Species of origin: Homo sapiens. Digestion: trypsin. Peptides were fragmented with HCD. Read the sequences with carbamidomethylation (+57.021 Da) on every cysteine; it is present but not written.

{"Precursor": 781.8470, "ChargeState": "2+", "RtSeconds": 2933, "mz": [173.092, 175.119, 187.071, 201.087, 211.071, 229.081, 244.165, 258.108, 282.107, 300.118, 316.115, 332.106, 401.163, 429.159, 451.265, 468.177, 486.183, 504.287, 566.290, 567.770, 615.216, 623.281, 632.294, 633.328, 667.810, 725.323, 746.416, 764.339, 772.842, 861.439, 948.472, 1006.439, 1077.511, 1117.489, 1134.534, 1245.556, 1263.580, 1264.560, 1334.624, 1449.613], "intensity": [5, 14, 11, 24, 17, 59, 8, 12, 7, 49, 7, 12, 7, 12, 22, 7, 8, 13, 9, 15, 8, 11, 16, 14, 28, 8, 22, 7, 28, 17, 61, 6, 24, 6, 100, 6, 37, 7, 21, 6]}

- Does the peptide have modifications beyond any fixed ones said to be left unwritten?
  Modified: yes (acetylation on the N-terminus).

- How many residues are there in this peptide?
  Residue count: 14.

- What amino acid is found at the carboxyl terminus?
  Lysine [K].

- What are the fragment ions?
  504.287 [y4] | 633.328 [y5 +E] | 746.416 [y6 +L] | 861.439 [y7 +D] | 948.472 [y8 +S] | 1077.511 [y9 +E] | 1134.534 [y10 +G] | 567.770 [y10++] | 1263.580 [y11 +E] | 632.294 [y11++] | 1334.624 [y12 +A] | 667.810 [y12++] | 725.323 [y13++ +D] | 229.081 [b2 +[Acetyl]-AD] | 300.118 [b3 +A] | 429.159 [b4 +E] | 486.183 [b5 +G] | 1245.556 [y11-H2O] | 623.281 [y11-H2O++] | 211.071 [b2-H2O] | 282.107 [b3-H2O] | 468.177 [b5-H2O] | 201.087 [a2] | 401.163 [a4] | 772.842 [precursor-H2O++] | 187.071 [int. DA] | 258.108 [int. AEG] | 316.115 [int. DAE] | 332.106 [int. ESD]

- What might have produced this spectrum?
  - [Acetyl]-ADAEGESDLENSRK | high, 99%